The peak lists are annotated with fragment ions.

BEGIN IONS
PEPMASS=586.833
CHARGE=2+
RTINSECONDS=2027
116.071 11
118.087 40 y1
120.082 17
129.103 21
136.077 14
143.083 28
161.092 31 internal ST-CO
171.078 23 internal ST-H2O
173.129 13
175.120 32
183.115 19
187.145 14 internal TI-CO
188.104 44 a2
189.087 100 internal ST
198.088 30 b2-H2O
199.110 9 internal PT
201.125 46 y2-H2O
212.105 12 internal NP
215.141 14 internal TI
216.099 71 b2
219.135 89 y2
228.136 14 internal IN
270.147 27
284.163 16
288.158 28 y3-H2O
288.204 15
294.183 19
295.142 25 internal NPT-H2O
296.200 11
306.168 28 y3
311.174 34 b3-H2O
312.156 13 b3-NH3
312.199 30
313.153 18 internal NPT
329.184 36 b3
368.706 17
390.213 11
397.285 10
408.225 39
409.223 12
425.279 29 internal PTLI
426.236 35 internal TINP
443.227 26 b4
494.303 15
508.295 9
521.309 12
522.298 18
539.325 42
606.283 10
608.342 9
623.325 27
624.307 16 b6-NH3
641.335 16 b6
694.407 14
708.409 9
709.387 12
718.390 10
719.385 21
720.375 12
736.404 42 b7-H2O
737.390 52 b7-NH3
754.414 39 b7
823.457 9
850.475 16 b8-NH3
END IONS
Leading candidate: NTINPTLISTV (confident)
Mods: none
Share of listed intensity explained: 63%
Bond coverage: 8 of 10
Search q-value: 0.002
Order not fixed by the main ion series: N1-T2, P5-T6

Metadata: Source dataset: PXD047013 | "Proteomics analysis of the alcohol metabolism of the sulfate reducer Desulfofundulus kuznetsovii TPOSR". The sample was obtained from Desulfofundulus sp. TPOSR. Recorded for this sample: strain: TPOSR (DSM 110707); genome: GCF_011393055.1; material: cells; treatment: lactate (20 mM) as electron donor; time: mid-exponential phase. Enzyme: trypsin. Instrument and fragmentation method: Orbitrap Exploris 480, HCD.